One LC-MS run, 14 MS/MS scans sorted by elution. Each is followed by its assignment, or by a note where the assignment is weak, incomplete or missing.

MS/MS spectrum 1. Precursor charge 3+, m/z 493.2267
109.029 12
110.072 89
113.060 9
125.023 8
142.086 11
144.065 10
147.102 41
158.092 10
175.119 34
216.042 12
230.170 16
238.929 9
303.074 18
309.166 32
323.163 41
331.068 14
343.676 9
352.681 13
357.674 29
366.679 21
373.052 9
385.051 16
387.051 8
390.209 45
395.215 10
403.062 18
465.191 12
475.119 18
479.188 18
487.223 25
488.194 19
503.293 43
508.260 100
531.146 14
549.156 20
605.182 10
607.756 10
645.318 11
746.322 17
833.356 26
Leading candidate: [+229.1629]-YDHSY[+79.9663]LGSAR, 0.99
Mods: a TMT 6/10/11-plex tag on the N-terminus and phosphorylation on Y5
Calculated monoisotopic mass: 1476.6601 Da
Mass error: -1.3 ppm
Observed mass: 1476.658 Da
Fragment assignments:
y(1): 175.119
y(4): 390.209
y(5): 503.293
y(6): 746.322
y(7): 833.356
b(2): 508.260
b(3): 645.318
b(3) 2+: 323.163
b(4) 2+: 366.679
b(5) 2+: 488.194
y(1)-NH3: 158.092
b(4)-H2O 2+: 357.674
b(5)-H2O 2+: 479.188
b(8)-H2O 2+: 607.756
p-H2O 3+: 487.223
internal SY[+79.9663]-CO: 303.074
internal SY[+79.9663]: 331.068
immonium H: 110.072
immonium Y(ph): 216.042
cleaved tag: 230.170

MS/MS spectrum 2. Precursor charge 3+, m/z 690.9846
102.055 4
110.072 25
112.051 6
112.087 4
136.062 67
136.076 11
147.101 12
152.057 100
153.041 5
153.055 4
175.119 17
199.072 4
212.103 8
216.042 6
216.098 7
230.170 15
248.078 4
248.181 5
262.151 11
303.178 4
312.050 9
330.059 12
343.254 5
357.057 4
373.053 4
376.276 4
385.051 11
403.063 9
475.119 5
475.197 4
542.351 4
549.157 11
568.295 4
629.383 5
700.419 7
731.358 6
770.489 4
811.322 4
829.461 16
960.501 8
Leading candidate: [+229.1629]-LAQSAEMY[+79.9663]HYQHQR, 0.55 / [+229.1629]-LAQSAEMYHY[+79.9663]QHQR, 0.40
Observed mass: 2069.932 Da
Fragment assignments, assuming the first:
y(1): 175.119
y(2): 303.178
y(4): 568.295
y(5): 731.358
b(1): 343.254
b(3): 542.351
b(4): 629.383
b(5): 700.419
b(6): 829.461
b(7): 960.501
immonium E: 102.055
immonium H: 110.072
immonium R-NH3: 112.087
immonium Y: 136.076
immonium Y(ph): 216.042
cleaved tag: 230.170

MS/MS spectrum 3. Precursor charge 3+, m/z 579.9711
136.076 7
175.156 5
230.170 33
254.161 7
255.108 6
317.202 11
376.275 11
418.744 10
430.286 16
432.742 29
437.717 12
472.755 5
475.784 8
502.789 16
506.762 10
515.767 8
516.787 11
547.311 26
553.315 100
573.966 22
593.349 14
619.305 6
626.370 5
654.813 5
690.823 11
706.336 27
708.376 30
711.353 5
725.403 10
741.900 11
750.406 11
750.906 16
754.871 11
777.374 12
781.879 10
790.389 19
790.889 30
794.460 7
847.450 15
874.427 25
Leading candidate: [+229.1629]-SLYDRPASY[+79.9663]K[+229.1629], 0.99
Mods: a TMT 6/10/11-plex tag on the N-terminus, phosphorylation on Y9 and a TMT 6/10/11-plex tag on K10
Calculated monoisotopic mass: 1736.8904 Da
Mass error: +0.6 ppm
Observed mass: 1736.891 Da
Fragment assignments:
y(1): 376.275
y(2): 619.305
y(3): 706.336
y(4): 777.374
y(5): 874.427
y(5) 2+: 437.717
y(6) 2+: 515.767
y(8) 2+: 654.813
y(9) 2+: 711.353
b(1): 317.202
b(2): 430.286
b(3): 593.349
b(4): 708.376
b(5) 2+: 432.742
b(7) 2+: 516.787
y(6)-H2O 2+: 506.762
b(5)-NH3: 847.450
b(6)-NH3 2+: 472.755
p-H3PO4 3+: 547.311
p-H2O 3+: 573.966
internal RP: 254.161
immonium Y: 136.076
cleaved tag: 230.170

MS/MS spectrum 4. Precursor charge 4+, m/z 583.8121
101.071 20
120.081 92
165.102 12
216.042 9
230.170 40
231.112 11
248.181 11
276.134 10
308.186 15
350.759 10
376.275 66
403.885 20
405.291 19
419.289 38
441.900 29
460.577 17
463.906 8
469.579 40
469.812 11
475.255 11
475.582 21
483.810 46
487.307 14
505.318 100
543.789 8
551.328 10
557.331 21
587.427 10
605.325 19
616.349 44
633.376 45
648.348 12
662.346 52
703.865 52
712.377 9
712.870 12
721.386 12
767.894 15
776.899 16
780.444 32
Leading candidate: [+229.1629]-K[+229.1629]LHEY[+79.9663]NTQFQEK[+229.1629], 0.99
Mods: a TMT 6/10/11-plex tag on the N-terminus, a TMT 6/10/11-plex tag on K1, phosphorylation on Y5 and a TMT 6/10/11-plex tag on K12
Calculated monoisotopic mass: 2331.2233 Da
Mass error: -1.7 ppm
Observed mass: 2331.219 Da
Fragment assignments:
y(1): 376.275
y(2): 505.318
y(3): 633.376
y(4): 780.444
b(1): 587.427
b(2) 2+: 350.759
b(3) 2+: 419.289
b(4) 2+: 483.810
b(5) 2+: 605.325
b(5) 3+: 403.885
b(6) 2+: 662.346
b(6) 3+: 441.900
b(7) 2+: 712.870
b(7) 3+: 475.582
b(8) 2+: 776.899
y(2)-H2O: 487.307
y(3)-NH3: 616.349
y(3)-H2O 2+: 308.186
b(7)-H2O 2+: 703.865
b(8)-H2O 2+: 767.894
internal QF: 276.134
immonium Q: 101.071
immonium F: 120.081
immonium Y(ph): 216.042
cleaved tag: 230.170

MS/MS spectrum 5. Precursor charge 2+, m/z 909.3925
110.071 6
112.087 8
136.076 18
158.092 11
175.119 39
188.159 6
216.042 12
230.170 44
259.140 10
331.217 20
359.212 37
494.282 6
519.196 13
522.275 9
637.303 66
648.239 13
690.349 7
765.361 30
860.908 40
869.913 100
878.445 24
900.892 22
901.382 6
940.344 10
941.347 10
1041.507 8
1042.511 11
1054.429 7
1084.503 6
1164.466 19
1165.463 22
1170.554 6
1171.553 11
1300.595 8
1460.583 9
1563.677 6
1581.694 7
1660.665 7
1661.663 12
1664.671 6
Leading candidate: [+229.1629]-EYDQLYEEY[+79.9663]TR, 0.99
Mods: a TMT 6/10/11-plex tag on the N-terminus and phosphorylation on Y9
Calculated monoisotopic mass: 1816.7760 Da
Mass error: -3.0 ppm
Observed mass: 1816.770 Da
Fragment assignments:
y(1): 175.119
y(3): 519.196
y(4): 648.239
y(6): 940.344
b(1): 359.212
b(2): 522.275
b(3): 637.303
b(4): 765.361
b(5): 878.445
b(6): 1041.507
b(7): 1170.554
y(1)-NH3: 158.092
y(2)-NH3: 259.140
y(8)-NH3: 1164.466
a(1): 331.217
a(2): 494.282
immonium R-NH3: 112.087
immonium Y: 136.076
immonium Y(ph): 216.042
cleaved tag: 230.170
y(6) M+1: 941.347
y(8)-NH3 M+1: 1165.463

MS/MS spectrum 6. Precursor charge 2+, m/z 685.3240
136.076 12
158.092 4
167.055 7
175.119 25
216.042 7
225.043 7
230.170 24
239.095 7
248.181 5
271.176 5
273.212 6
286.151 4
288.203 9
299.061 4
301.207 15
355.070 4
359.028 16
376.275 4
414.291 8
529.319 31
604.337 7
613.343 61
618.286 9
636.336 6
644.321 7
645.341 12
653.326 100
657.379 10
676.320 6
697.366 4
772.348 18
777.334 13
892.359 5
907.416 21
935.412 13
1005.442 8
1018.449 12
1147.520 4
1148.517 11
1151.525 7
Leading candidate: [+229.1629]-ALDY[+79.9663]YM[+15.9949]LR, 0.98
Mods: a TMT 6/10/11-plex tag on the N-terminus, phosphorylation on Y4 and oxidation on M6
Calculated monoisotopic mass: 1368.6352 Da
Mass error: -1.3 ppm
Observed mass: 1368.633 Da
Fragment assignments:
y(1): 175.119
y(2): 288.203
b(1): 301.207
b(2): 414.291
b(3): 529.319
b(4): 772.348
b(5): 935.412
y(1)-NH3: 158.092
y(2)-NH3: 271.176
y(5)-CH4SO: 777.334
y(6)-CH4SO: 892.359
y(7)-CH4SO: 1005.442
b(6)-CH4SO: 1018.449
a(1): 273.212
a(5): 907.416
p-H3PO4 2+: 636.336
p-CH4SO 2+: 653.326
p-H2O 2+: 676.320
immonium Y: 136.076
immonium Y(ph): 216.042
cleaved tag: 230.170

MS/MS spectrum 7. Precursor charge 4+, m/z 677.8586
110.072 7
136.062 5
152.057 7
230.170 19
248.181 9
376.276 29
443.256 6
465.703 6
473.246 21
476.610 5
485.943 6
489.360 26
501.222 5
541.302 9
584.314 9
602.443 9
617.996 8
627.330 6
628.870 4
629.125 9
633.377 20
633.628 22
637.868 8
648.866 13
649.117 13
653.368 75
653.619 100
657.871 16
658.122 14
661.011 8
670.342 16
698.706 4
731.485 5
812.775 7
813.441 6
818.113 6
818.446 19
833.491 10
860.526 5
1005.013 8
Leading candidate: [+229.1629]-Y[+79.9663]K[+229.1629]DIIRQPS[+79.9663]EEEIIK[+229.1629], 0.90
Mods: a TMT 6/10/11-plex tag on the N-terminus, phosphorylation on Y1, a TMT 6/10/11-plex tag on K2, phosphorylation on S9 and a TMT 6/10/11-plex tag on K15
Calculated monoisotopic mass: 2707.4207 Da
Mass error: -5.7 ppm
Observed mass: 2707.405 Da
Fragment assignments:
y(1): 376.276
y(2): 489.360
y(3): 602.443
y(4): 731.485
y(5): 860.526
b(3) 2+: 473.246
b(6) 3+: 443.256
b(7) 3+: 485.943
y(12)-H3PO4 2+: 833.491
b(12)-H3PO4 2+: 1005.013
p-H3PO4 4+: 653.368
internal EEEI: 501.222
cleaved tag: 230.170
p-H3PO4 4+ M+1: 653.619

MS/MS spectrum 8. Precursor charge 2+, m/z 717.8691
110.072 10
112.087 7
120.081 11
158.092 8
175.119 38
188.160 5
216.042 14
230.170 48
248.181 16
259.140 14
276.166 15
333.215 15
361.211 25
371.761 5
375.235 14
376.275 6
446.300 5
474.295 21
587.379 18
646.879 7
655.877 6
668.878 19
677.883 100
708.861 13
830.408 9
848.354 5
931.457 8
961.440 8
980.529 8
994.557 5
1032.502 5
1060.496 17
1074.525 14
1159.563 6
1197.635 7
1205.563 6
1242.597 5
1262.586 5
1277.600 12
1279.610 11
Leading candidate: [+229.1629]-MLLY[+79.9663]TEVTR, 0.99
Mods: a TMT 6/10/11-plex tag on the N-terminus and phosphorylation on Y4
Calculated monoisotopic mass: 1433.7192 Da
Mass error: +3.1 ppm
Observed mass: 1433.724 Da
Fragment assignments:
y(1): 175.119
y(2): 276.166
y(3): 375.235
y(6): 848.354
y(7): 961.440
y(8): 1074.525
b(1): 361.211
b(2): 474.295
b(3): 587.379
b(4): 830.408
b(5): 931.457
b(6): 1060.496
b(7): 1159.563
y(1)-NH3: 158.092
y(2)-NH3: 259.140
b(8)-H2O: 1242.597
a(1): 333.215
a(2): 446.300
a(6): 1032.502
p-H3PO4 2+: 668.878
p-H2O 2+: 708.861
immonium R-NH3: 112.087
immonium Y(ph): 216.042
cleaved tag: 230.170

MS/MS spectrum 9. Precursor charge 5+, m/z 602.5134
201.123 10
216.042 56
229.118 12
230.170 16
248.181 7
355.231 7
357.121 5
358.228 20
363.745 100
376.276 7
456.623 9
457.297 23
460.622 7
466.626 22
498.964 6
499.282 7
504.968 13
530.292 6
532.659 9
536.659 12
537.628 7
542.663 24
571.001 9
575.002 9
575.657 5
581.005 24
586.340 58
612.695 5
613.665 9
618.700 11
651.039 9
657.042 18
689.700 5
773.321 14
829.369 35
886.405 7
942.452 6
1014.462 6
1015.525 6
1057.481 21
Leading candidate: [+229.1629]-QVEY[+79.9663]LDLDLDSGK[+229.1629]ST[+79.9663]PPRK[+229.1629], 0.50 / [+229.1629]-QVEY[+79.9663]LDLDLDS[+79.9663]GK[+229.1629]STPPRK[+229.1629], 0.40 / [+229.1629]-QVEY[+79.9663]LDLDLDSGK[+229.1629]S[+79.9663]TPPRK[+229.1629], 0.10
Observed mass: 3007.531 Da
Fragment assignments, assuming the first:
y(1): 376.276
y(4) 2+: 363.745
y(9) 3+: 499.282
y(10) 3+: 537.628
y(12) 3+: 613.665
y(14) 3+: 689.700
b(1): 358.228
b(2): 457.297
b(3): 586.340
b(4): 829.369
b(5): 942.452
b(6): 1057.481
y(4)-NH3 2+: 355.231
internal VE-CO: 201.123
internal VE: 229.118
internal Y[+79.9663]L: 357.121
immonium Y(ph): 216.042
cleaved tag: 230.170

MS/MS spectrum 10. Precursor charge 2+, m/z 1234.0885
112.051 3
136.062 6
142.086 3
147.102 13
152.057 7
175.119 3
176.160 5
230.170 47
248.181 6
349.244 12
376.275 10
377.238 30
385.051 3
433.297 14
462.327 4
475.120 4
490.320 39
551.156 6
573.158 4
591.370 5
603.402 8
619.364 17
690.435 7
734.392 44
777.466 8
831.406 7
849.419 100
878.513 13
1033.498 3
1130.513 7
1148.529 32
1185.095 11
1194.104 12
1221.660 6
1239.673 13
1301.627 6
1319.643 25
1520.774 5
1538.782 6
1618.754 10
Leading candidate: [+229.1629]-FLEDDPSDPT[+79.9663]YTSSLGGK[+229.1629], 0.75 / [+229.1629]-FLEDDPSDPTY[+79.9663]TSSLGGK[+229.1629], 0.15 / [+229.1629]-FLEDDPSDPTYT[+79.9663]SSLGGK[+229.1629], 0.05
Observed mass: 2466.162 Da
Fragment assignments, assuming the first:
y(1): 376.275
y(2): 433.297
y(4): 603.402
y(5): 690.435
y(6): 777.466
y(7): 878.513
y(10): 1319.643
y(13): 1618.754
b(1): 377.238
b(2): 490.320
b(3): 619.364
b(4): 734.392
b(5): 849.419
b(7): 1033.498
b(8): 1148.529
y(10)-H3PO4: 1221.660
y(10)-H2O: 1301.627
y(13)-H3PO4: 1520.774
b(5)-H2O: 831.406
b(8)-H2O: 1130.513
a(1): 349.244
a(2): 462.327
a(3): 591.370
p-H3PO4 2+: 1185.095
cleaved tag: 230.170

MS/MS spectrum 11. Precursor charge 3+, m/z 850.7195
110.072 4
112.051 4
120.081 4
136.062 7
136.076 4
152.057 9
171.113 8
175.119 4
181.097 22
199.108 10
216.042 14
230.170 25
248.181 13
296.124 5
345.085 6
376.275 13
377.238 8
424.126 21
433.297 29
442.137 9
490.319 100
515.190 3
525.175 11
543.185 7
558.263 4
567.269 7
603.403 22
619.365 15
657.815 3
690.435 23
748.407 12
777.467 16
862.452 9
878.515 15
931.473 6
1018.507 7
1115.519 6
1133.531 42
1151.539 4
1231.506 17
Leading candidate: [+229.1629]-FLEENS[+79.9663]SDPTY[+79.9663]TSSLGGK[+229.1629], 0.60 / [+229.1629]-FLEENSS[+79.9663]DPTY[+79.9663]TSSLGGK[+229.1629], 0.30
Observed mass: 2549.137 Da
Fragment assignments, assuming the first:
y(1): 376.275
y(2): 433.297
y(4): 603.403
y(5): 690.435
y(6): 777.467
y(7): 878.515
b(1): 377.238
b(2): 490.319
b(3): 619.365
b(4): 748.407
b(5): 862.452
b(8): 1231.506
b(6)-H3PO4: 931.473
b(7)-H3PO4: 1018.507
b(8)-H3PO4: 1133.531
internal LG: 171.113
internal PT-H2O: 181.097
internal PT: 199.108
internal TY[+79.9663]: 345.085
internal PTY[+79.9663]-H2O: 424.126
internal PTY[+79.9663]: 442.137
internal PTY[+79.9663]T: 543.185
immonium F: 120.081
immonium Y: 136.076
immonium Y(ph): 216.042
cleaved tag: 230.170

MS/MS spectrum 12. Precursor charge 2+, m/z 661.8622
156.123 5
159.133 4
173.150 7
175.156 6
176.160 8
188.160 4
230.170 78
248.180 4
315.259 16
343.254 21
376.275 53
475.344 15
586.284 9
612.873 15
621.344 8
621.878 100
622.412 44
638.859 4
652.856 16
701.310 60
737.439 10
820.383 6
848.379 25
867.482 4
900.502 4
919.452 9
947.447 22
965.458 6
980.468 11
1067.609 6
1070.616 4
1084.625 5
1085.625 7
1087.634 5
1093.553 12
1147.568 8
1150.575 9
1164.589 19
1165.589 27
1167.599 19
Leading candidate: [+229.1629]-DGM[+15.9949]APMVK[+229.1629], 0.40 / [+229.1629]-DGMAPM[+15.9949]VK[+229.1629], 0.10 / none of these, 0.50
Observed mass: 1321.710 Da
Fragment assignments, assuming the first:
y(1): 376.275
y(2): 475.344
b(6): 848.379
b(7): 947.447
a(7): 919.452
p-H2O 2+: 652.856
cleaved tag: 230.170

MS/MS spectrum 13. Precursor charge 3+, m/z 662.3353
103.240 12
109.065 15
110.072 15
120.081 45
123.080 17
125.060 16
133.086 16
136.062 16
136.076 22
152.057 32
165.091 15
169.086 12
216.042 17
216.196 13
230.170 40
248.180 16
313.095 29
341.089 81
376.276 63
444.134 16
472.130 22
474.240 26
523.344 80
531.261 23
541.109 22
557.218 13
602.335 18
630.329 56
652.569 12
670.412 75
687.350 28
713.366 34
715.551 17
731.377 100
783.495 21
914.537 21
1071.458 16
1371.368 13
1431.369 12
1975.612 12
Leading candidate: [+229.1629]-EDGVTPY[+79.9663]MIFFK[+229.1629], 0.99
Mods: a TMT 6/10/11-plex tag on the N-terminus, phosphorylation on Y7 and a TMT 6/10/11-plex tag on K12
Calculated monoisotopic mass: 1983.9823 Da
Mass error: +0.9 ppm
Observed mass: 1983.984 Da
Fragment assignments:
y(1): 376.276
y(2): 523.344
y(3): 670.412
y(4): 783.495
y(5): 914.537
b(2): 474.240
b(3): 531.261
b(4): 630.329
b(5): 731.377
b(7): 1071.458
b(5)-H2O: 713.366
a(4): 602.335
internal PY[+79.9663]-CO: 313.095
internal PY[+79.9663]: 341.089
internal PY[+79.9663]M: 472.130
immonium F: 120.081
immonium Y: 136.076
immonium Y(ph): 216.042
cleaved tag: 230.170

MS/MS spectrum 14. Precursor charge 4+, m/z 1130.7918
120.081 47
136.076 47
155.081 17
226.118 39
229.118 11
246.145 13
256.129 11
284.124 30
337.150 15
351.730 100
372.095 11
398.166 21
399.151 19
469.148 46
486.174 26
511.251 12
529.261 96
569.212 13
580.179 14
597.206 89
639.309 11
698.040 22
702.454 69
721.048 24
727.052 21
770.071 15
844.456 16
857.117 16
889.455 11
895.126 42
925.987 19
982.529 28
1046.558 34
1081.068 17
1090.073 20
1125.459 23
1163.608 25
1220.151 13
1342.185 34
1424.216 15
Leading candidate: [+229.1629]-K[+229.1629]DPEERPTFEYLQSFLEDYFTATEPQY[+79.9663]QPGENL, 0.85 / none of these, 0.15
Mods: a TMT 6/10/11-plex tag on the N-terminus, a TMT 6/10/11-plex tag on K1 and phosphorylation on Y27
Calculated monoisotopic mass: 4519.1191 Da
Mass error: +4.2 ppm
Observed mass: 4519.138 Da
Fragment assignments:
y(2): 246.145
y(5): 529.261
y(9): 1125.459
b(2): 702.454
b(2) 2+: 351.730
b(10) 2+: 844.456
b(11) 2+: 925.987
b(12) 2+: 982.529
b(13) 2+: 1046.558
b(13) 3+: 698.040
b(14) 2+: 1090.073
b(14) 3+: 727.052
b(15) 2+: 1163.608
b(16) 2+: 1220.151
b(18) 2+: 1342.185
b(18) 3+: 895.126
y(2)-NH3: 229.118
y(5)-H2O: 511.251
y(6)-H2O: 639.309
b(14)-H2O 2+: 1081.068
internal PG: 155.081
internal PQ: 226.118
internal PGE: 284.124
internal QY[+79.9663]: 372.095
internal PGEN: 398.166
internal PQY[+79.9663]: 469.148
internal PQY[+79.9663]Q: 597.206
immonium F: 120.081
immonium Y: 136.076

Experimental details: The analysed material came from Homo sapiens. Urea lysis, DTT/iodoacetamide, trypsin digestion, C18 desalting, TMT6/TMT10 (or TMT5) labelling; phosphotyrosine immunoprecipitation plus Fe-NTA spin column enrichment (supernatant kept); nanoLC on Agilent 1200 with Q Exactive/HF data-dependent acquisition. Sample details: strain: patient-derived xenograft line GBM84; material: glioblastoma xenograft tumour tissue; health: glioblastoma; method: TMT6plex labelling. The protein sample was treated with trypsin for digestion. Peptide fragmentation: HCD.